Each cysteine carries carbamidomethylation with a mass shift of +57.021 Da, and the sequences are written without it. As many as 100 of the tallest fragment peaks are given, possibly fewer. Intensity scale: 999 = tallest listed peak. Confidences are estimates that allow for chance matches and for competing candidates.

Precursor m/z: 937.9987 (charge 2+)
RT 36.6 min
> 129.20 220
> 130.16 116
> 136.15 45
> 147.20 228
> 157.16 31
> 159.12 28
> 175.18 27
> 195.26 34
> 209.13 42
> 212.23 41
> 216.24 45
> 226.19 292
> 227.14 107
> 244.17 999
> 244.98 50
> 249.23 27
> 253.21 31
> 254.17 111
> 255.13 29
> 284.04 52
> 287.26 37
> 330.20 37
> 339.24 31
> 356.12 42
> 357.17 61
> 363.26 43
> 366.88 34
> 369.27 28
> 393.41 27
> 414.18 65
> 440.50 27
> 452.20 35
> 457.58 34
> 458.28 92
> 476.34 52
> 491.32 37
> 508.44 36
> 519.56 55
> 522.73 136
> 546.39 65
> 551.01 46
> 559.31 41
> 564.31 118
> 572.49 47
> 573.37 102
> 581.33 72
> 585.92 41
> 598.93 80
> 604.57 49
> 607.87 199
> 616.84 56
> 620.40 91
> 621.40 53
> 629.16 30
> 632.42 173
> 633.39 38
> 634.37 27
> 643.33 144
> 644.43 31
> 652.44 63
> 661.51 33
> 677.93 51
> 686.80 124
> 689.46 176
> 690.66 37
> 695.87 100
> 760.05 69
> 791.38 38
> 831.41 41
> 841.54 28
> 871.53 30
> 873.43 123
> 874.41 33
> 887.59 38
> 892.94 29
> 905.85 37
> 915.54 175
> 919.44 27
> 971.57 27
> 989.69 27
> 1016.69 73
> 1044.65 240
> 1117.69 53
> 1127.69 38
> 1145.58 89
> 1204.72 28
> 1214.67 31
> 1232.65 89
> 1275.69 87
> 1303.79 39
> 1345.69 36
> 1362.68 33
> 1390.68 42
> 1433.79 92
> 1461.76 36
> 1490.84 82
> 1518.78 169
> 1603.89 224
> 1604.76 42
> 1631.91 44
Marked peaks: 147.20 is y1+ +K; 244.17 is y2+ +P; 357.17 is y3+ +L; 414.18 is y4+ +G; 572.49 is y6+ +SA; 643.33 is y7+ +A; 831.41 is y9+ +TS; 254.17 is b2+ +RP; 632.42 is b6+; 689.46 is b7+ +G; 915.54 is b9+ +PE; 458.28 is b9++; 1044.65 is b10+ +E; 522.73 is b10++; 1145.58 is b11+ +T; 573.37 is b11++; 1232.65 is b12+ +S; 1303.79 is b13+ +A; 1390.68 is b14+ +S; 695.87 is b14++; 1461.76 is b15+ +A; 1518.78 is b16+ +G; 1631.91 is b17+ +L; 339.24 is y3-H2O+; 1127.69 is b11-H2O+; 1214.67 is b12-H2O+; 607.87 is b12-H2O++; 491.32 is a5+; 661.51 is a7+; 887.59 is a9+; 1275.69 is a13+; 1362.68 is a14+; 1433.79 is a15+; 1490.84 is a16+; 129.20 is a1+ or y1-H2O+; 226.19 is a2+ or y2-H2O+; 1603.89 is y17-H2O+ or a17+; 633.39 is b6+ isotope; 644.43 is y7+ isotope; 690.66 is b7+ isotope
Rank 1: RPPPALGPEETSASAGLPK
Confidence: near certain, 99%
Monoisotopic mass: 1873.9898 Da; Precursor mass error: -3.7 ppm; Cleavages seen: 13 of 18; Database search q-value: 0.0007; From protein: Protein SET (SET, Q01105); Neutral mass: 1873.983 Da; Termini: one end was not made by the enzyme

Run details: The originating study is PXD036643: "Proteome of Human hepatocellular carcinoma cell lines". The sample derives from Homo sapiens. Conditions of this sample: run type: fraction series; strain: HCCLM3; material: cultured cells; health: hepatocellular carcinoma; medium: DMEM with 10% fetal bovine serum; extract: whole-cell lysate tryptic peptides, high-pH reversed-phase fractionated; fraction: 3. Enzyme used for proteolysis: trypsin. How were the spectra acquired? On Q Exactive HF, using HCD. The fragment scans are low resolution (about ±0.5 m/z).